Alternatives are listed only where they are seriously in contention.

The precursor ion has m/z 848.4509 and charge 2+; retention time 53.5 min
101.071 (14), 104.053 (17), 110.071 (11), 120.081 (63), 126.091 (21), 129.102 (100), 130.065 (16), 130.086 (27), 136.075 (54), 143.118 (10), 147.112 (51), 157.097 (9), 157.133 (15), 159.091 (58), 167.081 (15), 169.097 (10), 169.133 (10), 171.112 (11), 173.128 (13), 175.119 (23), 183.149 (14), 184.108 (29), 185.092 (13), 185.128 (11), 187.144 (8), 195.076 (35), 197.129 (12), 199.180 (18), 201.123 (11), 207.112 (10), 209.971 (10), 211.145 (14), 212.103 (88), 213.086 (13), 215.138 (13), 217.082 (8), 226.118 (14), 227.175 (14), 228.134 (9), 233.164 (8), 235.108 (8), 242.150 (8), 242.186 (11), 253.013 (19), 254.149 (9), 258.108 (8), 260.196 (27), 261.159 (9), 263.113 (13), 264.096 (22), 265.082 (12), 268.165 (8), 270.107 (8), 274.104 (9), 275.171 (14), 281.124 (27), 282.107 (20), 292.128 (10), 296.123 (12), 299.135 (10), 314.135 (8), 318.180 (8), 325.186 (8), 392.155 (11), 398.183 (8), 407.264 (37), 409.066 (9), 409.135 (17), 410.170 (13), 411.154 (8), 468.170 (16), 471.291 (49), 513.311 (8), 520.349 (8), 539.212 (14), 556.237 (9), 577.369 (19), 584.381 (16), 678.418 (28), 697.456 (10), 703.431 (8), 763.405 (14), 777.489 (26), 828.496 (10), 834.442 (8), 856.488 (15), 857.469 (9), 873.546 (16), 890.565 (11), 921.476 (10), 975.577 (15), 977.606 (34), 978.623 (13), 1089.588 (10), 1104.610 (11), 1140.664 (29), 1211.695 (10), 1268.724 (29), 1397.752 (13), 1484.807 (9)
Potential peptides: {"NPSEGAYSIVTGIFLK": "confident, 99%"}
Explained intensity: 60%; Bond coverage: 14 of 15; Precursor neutral mass: 1694.887 Da
What each peak is: {"129.102": "y1-H2O", "212.103": "b2", "120.081": "imm. F", "136.075": "imm. Y", "147.112": "y1", "407.264": "y3", "195.076": "b2-NH3", "977.606": "y9", "1268.724": "y12", "184.108": "a2", "1140.664": "y10", "678.418": "y6", "281.124": "b3-H2O", "130.086": "y1-NH3", "260.196": "y2", "777.489": "y7", "282.107": "b3-NH3", "577.369": "y5", "873.546": "y8-NH3", "468.170": "b5-NH3", "167.081": "internal-PS-H2O", "539.212": "b6-NH3", "173.128": "internal-SI-CO", "1397.752": "y13", "185.092": "internal-PS", "410.170": "b4-H2O", "296.123": "internal-PSE-H2O", "890.565": "y8", "201.123": "internal-SI", "242.186": "y2-H2O", "171.112": "internal-GI", "292.128": "internal-GAY", "299.135": "b3", "1211.695": "y11", "207.112": "internal-AY-CO", "143.118": "internal-GI-CO", "274.104": "internal-SEG", "261.159": "internal-IF", "556.237": "b6", "1484.807": "y14", "157.097": "internal-PS-CO", "318.180": "internal-GIF", "520.349": "y4", "411.154": "b4-NH3", "217.082": "internal-SE", "233.164": "internal-IF-CO", "235.108": "internal-AY", "258.108": "internal-EGA", "314.135": "internal-PSE"}

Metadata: The sample material stems from Prorocentrum donghaiense. Sample conditions: material: cells (field phytoplankton); setting: coastal sea, dinoflagellate bloom area; extract: tryptic peptides, high-pH reversed-phase fraction. Protease used: trypsin. Fragmentation was carried out by HCD, with Q Exactive HF as the instrument.